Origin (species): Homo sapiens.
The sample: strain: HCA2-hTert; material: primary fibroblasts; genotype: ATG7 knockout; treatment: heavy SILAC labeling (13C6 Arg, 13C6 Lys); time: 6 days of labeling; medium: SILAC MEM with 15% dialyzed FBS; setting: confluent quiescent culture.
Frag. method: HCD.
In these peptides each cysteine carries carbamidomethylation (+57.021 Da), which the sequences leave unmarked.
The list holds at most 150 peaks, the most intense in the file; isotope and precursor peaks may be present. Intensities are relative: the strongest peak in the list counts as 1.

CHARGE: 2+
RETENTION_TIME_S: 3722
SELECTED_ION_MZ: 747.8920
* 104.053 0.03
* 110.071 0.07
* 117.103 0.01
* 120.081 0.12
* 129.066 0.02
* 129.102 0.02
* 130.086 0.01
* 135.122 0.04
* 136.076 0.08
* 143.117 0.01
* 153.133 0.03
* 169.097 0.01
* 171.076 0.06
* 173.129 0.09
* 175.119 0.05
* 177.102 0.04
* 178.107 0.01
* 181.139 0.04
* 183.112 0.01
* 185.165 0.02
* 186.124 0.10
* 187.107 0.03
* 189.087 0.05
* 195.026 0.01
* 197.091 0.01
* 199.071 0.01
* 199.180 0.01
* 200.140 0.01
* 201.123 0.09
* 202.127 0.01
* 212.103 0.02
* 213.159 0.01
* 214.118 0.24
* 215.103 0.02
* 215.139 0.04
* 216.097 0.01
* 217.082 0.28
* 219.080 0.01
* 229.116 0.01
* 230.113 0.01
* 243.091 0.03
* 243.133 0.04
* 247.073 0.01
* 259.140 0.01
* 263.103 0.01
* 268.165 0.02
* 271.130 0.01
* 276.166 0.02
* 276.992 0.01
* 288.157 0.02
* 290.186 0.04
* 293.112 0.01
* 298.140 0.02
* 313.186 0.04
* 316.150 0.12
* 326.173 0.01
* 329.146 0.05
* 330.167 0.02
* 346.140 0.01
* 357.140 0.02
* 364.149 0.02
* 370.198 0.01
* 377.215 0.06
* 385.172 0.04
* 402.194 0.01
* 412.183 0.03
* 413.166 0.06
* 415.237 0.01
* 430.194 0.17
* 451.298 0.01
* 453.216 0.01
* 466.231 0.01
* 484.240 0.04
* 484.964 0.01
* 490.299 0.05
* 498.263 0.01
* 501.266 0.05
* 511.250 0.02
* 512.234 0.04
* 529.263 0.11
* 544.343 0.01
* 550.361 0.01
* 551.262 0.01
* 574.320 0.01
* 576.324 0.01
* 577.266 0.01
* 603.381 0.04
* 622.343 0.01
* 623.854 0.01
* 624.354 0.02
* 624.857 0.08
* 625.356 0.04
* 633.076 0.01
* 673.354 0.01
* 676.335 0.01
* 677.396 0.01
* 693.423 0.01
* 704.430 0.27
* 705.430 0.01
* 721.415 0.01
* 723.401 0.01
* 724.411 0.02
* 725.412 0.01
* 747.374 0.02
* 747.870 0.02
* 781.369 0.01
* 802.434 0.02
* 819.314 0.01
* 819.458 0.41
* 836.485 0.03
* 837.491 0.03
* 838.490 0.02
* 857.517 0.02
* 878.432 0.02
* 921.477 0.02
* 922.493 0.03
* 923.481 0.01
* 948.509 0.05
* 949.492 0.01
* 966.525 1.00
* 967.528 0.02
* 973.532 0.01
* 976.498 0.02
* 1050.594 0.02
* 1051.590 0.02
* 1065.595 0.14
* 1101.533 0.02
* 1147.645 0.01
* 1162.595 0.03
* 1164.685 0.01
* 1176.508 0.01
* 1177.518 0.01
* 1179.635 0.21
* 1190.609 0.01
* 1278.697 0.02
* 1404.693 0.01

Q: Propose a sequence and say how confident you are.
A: {"TDVNVFN(deam)TILTTR": 0.99}

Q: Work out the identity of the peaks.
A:
  120.081 immonium F
  175.119 y1
  186.124 internal VN-CO
  187.107 internal DV-CO
  189.087 a2
  199.071 b2-H2O
  214.118 internal VN
  215.103 internal DV
  215.139 internal TI
  217.082 b2
  259.140 y2-NH3
  263.103 internal FN(deam)
  276.166 y2
  288.157 a3
  298.140 b3-H2O
  313.186 internal VNV
  316.150 b3
  329.146 internal DVN
  330.167 internal N(deam)TI
  346.140 internal FN(deam)T-H2O
  364.149 internal FN(deam)T
  377.215 y3
  412.183 b4-H2O
  413.166 b4-NH3
  430.194 b4
  490.299 y4
  501.266 a5
  511.250 b5-H2O
  512.234 b5-NH3
  529.263 b5
  603.381 y5
  676.335 b6
  704.430 y6
  705.430 y6 13C
  802.434 y7-NH3
  819.458 y7
  948.509 y8-H2O
  949.492 y8-NH3
  966.525 y8
  967.528 y8 13C
  1065.595 y9
  1179.635 y10
  1278.697 y11

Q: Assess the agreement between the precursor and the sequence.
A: Since the calculated m/z is 747.8936, the error works out to -2.1 ppm.